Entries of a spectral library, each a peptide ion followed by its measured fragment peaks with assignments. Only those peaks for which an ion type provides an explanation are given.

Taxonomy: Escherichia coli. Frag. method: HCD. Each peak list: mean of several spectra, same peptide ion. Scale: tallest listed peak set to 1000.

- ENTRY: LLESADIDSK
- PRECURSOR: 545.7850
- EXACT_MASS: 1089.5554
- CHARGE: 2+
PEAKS
[86.097, 1000] "imm. L/I", [199.180, 604] "a2", [227.175, 194] "b2", [864.395, 182] "y8", [234.145, 156] "y2"
[735.351, 141] "y7", [349.171, 121] "y3", [129.102, 113] "y1-H2O", [147.113, 104] "y1", [462.255, 77] "y4"
[84.081, 73] "imm. K-NH3", [846.384, 65] "y8-H2O", [215.139, 56] "internal-LE-CO", [577.282, 49] "y5", [130.086, 45] "y1-NH3"
[243.134, 44] "internal-LE", [648.319, 43] "y6", [102.055, 37] "imm. E", [84.045, 37] "imm. E-H2O", [403.146, 35] "internal-ESAD"
[977.478, 34] "y9", [274.103, 31] "internal-SAD", [187.071, 24] "internal-AD", [216.134, 18] "y2-H2O", [199.071, 18] "internal-ES-H2O"
[88.040, 15] "imm. D", [344.145, 14] "internal-DID", [159.076, 12] "internal-SA", [331.161, 12] "y3-H2O", [356.218, 12] "b3"
[217.082, 11] "internal-ES"
//
Confidence in the match: 99%

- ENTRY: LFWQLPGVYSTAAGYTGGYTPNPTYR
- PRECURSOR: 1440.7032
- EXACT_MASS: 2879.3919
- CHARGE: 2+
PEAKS
[2193.026, 1000] "y21", [315.145, 657] "internal-WQ", [747.378, 490] "y6", [575.297, 442] "b4", [1939.888, 317] "y18"
[462.213, 261] "internal-FWQ", [1517.704, 258] "y14", [1776.822, 256] "y17", [688.383, 241] "b5", [1226.579, 237] "y11"
[536.282, 211] "y4", [848.427, 203] "y7", [1125.536, 202] "y10", [428.225, 196] "internal-WQL", [447.240, 171] "b3"
[261.160, 169] "b2", [1588.745, 169] "y15", [334.155, 148] "internal-FW", [1689.787, 125] "y16", [254.150, 125] "internal-PGV"
[233.165, 124] "a2", [660.389, 122] "a5", [242.150, 106] "internal-QL", [1068.507, 102] "y9", [417.213, 96] "internal-PGVY"
//
Confidence in the match: 99%

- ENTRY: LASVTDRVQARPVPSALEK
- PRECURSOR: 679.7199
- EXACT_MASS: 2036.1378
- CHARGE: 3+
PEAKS
[946.024, 1000] "b18^2", [881.503, 957] "b17^2", [825.462, 924] "b16^2 13C", [824.961, 830] "b16^2", [147.113, 755] "y1"
[314.172, 517] "y6-NH3^2", [258.145, 463] "y2-H2O", [276.156, 227] "y2", [673.716, 225] "prec-H2O^3", [185.129, 223] "b2"
[927.016, 206] "y17^2", [725.929, 193] "y13^2", [780.435, 173] "b15-H2O^2", [157.133, 160] "a2", [599.330, 144] "b11^2"
[789.438, 133] "b15^2", [962.530, 131] "y18^2", [697.396, 114] "b13^2", [937.521, 109] "b18-NH3^2", [272.159, 108] "b3"
//
Confidence in the match: 99%